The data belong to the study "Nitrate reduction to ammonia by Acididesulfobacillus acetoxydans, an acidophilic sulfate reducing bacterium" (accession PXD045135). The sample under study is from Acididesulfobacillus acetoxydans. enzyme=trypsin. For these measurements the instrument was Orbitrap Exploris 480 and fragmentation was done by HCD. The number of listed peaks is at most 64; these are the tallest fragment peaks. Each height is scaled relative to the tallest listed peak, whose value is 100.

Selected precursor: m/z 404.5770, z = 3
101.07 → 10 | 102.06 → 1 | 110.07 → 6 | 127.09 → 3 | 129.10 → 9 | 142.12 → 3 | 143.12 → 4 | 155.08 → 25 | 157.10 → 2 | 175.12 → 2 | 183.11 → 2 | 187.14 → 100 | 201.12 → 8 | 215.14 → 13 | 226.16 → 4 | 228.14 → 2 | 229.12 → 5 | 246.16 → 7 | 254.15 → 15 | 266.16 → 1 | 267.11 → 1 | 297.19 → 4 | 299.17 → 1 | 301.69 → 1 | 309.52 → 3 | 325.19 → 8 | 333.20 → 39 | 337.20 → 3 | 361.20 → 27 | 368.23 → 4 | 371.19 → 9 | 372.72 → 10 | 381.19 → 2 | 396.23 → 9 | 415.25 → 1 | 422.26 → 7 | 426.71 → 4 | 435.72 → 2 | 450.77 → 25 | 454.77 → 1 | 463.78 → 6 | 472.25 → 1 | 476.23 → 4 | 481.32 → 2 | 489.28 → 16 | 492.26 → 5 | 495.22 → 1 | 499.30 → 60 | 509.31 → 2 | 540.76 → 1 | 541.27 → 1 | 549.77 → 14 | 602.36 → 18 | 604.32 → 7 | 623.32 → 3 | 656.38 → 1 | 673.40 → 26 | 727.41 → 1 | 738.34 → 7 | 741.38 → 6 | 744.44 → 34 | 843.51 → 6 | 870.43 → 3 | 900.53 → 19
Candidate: TLPGVAALKDRA (almost certain)
Monoisotopic mass: 1210.7034 Da; Precursor error: +4.8 ppm; Bonds covered: 8 of 11; Protein: Phosphoglycerate kinase (pgk, A0A8S0WDY2); Residues: 386-397; Precursor neutral mass: 1210.709 Da
Peaks accounted for: 127.09 [internal PG-CO], 129.10 [internal GV-CO], 155.08 [internal PG], 157.10 [internal GV], 187.14 [a2], 215.14 [b2], 228.14 [internal GVA], 246.16 [y2], 254.15 [internal PGV], 299.17 [internal GVAA], 301.69 [y5^2+], 325.19 [internal PGVA], 333.20 [y10^3+], 337.20 [y6^2+], 372.72 [y7^2+], 396.23 [internal PGVAA], 422.26 [y8^2+], 450.77 [y9^2+], 472.25 [y4-NH3], 489.28 [y4], 499.30 [y10^2+], 509.31 [internal PGVAAL], 602.36 [y5], 656.38 [y6-NH3], 673.40 [y6], 727.41 [y7-NH3], 744.44 [y7], 843.51 [y8], 900.53 [y9]